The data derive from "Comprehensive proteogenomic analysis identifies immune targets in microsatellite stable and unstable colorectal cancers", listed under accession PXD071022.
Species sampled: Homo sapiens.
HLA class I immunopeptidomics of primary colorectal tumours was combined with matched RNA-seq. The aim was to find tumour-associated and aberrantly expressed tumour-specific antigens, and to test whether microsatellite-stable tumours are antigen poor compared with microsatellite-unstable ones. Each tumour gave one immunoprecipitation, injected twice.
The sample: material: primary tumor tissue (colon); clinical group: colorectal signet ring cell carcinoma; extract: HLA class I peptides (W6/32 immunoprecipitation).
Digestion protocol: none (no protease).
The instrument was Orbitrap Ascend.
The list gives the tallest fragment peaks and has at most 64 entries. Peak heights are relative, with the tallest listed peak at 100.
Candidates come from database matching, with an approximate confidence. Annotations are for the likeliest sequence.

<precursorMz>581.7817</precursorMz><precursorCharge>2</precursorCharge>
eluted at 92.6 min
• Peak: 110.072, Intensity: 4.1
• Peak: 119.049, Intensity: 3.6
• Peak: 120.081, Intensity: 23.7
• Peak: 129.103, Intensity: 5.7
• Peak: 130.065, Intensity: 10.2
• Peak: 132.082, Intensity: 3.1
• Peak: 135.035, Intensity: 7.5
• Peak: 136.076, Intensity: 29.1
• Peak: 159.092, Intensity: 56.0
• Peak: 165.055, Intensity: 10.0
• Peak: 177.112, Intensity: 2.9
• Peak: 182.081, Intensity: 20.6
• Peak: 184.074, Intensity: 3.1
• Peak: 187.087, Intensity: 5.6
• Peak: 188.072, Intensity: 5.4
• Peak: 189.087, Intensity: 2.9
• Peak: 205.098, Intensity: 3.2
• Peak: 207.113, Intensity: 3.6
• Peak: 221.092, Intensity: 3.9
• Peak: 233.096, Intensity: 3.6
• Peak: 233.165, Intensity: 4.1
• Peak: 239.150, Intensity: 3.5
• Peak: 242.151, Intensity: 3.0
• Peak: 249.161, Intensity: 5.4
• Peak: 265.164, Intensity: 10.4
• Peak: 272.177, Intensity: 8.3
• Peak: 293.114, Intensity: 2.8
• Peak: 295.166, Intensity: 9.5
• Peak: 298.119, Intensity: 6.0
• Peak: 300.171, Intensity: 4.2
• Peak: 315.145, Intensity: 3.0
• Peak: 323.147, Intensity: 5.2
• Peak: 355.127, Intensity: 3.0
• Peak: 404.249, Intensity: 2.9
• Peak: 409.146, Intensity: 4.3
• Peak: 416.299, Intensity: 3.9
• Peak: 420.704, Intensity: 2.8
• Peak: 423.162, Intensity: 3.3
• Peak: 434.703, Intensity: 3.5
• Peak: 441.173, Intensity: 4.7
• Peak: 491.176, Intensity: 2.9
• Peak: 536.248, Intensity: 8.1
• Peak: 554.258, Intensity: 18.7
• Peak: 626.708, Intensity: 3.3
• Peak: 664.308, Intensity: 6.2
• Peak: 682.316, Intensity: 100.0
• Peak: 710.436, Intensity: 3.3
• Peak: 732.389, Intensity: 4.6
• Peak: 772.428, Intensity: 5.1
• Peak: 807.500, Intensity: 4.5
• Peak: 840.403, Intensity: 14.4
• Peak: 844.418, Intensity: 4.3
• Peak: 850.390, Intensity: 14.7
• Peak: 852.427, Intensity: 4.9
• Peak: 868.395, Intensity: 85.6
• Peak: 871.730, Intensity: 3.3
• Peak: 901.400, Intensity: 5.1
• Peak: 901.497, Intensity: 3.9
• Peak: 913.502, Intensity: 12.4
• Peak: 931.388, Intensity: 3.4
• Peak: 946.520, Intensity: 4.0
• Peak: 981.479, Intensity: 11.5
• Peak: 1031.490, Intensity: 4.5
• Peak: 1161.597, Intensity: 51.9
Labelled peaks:
182.081 → y1
295.166 → y2
441.173 → b4
221.092 → b4(2+)
554.258 → b5
682.316 → b6
868.395 → b7
434.703 → b7(2+)
981.479 → b8
423.162 → b4-18
536.248 → b5-18
664.308 → b6-18
850.390 → b7-18
840.403 → a7
242.151 → internal IQ
272.177 → internal WL-28
300.171 → internal WL
315.145 → internal QW
110.072 → immonium H
136.076 → immonium Y
159.092 → immonium W
Matches:
- HSDTIQWLY, secure, 99%
PTMs: none
Calculated mass: 1161.5455 Da
Protein: FH1/FH2 domain-containing protein 1 (FHOD1, Q9Y613)
Position in protein: 200-208
Residues the ladder does not order: H1-T4